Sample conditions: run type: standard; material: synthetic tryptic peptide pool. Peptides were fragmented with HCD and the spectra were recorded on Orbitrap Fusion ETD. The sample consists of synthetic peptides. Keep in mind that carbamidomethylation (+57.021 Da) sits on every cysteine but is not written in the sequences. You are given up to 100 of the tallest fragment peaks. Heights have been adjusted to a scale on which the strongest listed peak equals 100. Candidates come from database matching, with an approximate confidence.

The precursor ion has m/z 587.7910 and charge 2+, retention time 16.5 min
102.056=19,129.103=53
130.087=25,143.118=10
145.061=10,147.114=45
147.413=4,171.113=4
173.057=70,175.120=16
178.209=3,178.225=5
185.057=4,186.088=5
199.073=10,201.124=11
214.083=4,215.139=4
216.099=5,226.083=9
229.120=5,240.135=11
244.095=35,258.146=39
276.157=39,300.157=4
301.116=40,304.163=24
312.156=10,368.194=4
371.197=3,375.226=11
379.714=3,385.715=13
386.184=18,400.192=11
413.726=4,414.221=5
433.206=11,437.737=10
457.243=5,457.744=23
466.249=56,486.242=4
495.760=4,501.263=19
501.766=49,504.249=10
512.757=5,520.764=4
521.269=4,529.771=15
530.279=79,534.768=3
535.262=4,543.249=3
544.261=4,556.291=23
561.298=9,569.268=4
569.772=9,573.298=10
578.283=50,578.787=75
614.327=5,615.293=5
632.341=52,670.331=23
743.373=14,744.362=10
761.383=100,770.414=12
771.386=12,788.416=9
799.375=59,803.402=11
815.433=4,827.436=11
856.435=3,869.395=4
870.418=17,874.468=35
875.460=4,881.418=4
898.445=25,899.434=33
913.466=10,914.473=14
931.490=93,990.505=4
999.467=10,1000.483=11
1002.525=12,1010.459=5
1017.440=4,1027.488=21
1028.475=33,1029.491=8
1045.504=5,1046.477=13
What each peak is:
* 102.056 = immonium E
* 129.103 = y1-H2O+
* 130.087 = y1-NH3+
* 143.118 = internal GL-CO
* 145.061 = a2+
* 147.114 = y1+
* 171.113 = internal GL
* 173.057 = b2+
* 186.088 = internal GAG
* 216.099 = a3+
* 226.083 = b3-H2O+
* 244.095 = b3+
* 258.146 = y2-H2O+
* 276.157 = y2+
* 300.157 = internal GLE
* 301.116 = b4+
* 371.197 = internal AGLE
* 437.737 = y7++
* 457.243 = y8-H2O++
* 466.249 = y8++
* 501.766 = y9++
* 521.269 = y10-H2O++
* 530.279 = y10++
* 543.249 = b6+
* 561.298 = y4+
* 578.787 = precursor-H2O++
* 614.327 = y5-H2O+
* 632.341 = y5+
* 743.373 = y6-H2O+
* 744.362 = y6-NH3+
* 761.383 = y6+
* 874.468 = y7+
* 875.460 = y7+ isotope
* 881.418 = b9-H2O+
* 899.434 = b9+
* 931.490 = y8+
* 1000.483 = a10+
* 1002.525 = y9+
* 1010.459 = b10-H2O+
* 1028.475 = b10+
* 1029.491 = b10+ isotope
Hits:
- DGAGLEAREEK | confident
Elemental formula: C47H79N15O20
Calculated mass: 1173.5626 Da
Precursor mass error: +4.1 ppm
Share of listed intensity explained: 63%
Backbone bonds with an ion: 9 of 10
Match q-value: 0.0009
Precursor neutral mass: 1173.567 Da